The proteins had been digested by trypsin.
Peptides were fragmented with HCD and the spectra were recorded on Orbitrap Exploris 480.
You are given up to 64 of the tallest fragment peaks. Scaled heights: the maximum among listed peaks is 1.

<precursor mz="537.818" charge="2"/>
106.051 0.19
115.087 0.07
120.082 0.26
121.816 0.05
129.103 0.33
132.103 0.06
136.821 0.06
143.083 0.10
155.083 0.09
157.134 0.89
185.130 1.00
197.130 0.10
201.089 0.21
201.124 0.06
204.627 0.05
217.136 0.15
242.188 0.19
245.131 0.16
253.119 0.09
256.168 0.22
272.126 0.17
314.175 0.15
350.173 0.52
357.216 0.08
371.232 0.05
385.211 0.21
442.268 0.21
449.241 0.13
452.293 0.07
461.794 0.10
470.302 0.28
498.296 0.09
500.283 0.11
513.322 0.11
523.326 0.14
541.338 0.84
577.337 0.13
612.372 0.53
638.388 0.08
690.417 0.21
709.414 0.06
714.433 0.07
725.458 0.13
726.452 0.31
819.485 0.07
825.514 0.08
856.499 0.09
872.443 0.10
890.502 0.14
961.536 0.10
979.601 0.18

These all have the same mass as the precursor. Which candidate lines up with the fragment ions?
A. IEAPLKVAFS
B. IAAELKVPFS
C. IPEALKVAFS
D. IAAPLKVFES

B
The matched b and y ions number 4 for A, 13 for B, 3 for C and 5 for D.

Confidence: confident
Annotation: 106.051 is y1, 253.119 is y2, 350.173 is y3, 449.241 is y4, 577.337 is y5, 690.417 is y6, 890.502 is y8, 961.536 is y9, 185.130 is b2, 256.168 is b3, 385.211 is b4, 498.296 is b5, 725.458 is b7, 157.134 is a2, 357.216 is a4, 470.302 is a5, 115.087 is int(AA-CO), 143.083 is int(AA), 197.130 is int(VP), 201.089 is int(AE), 217.136 is int(PF-CO), 242.188 is int(LK), 245.131 is int(PF), 272.126 is int(AAE), 314.175 is int(AEL), 371.232 is int(ELK), 442.268 is int(AELK), 120.082 is immonium F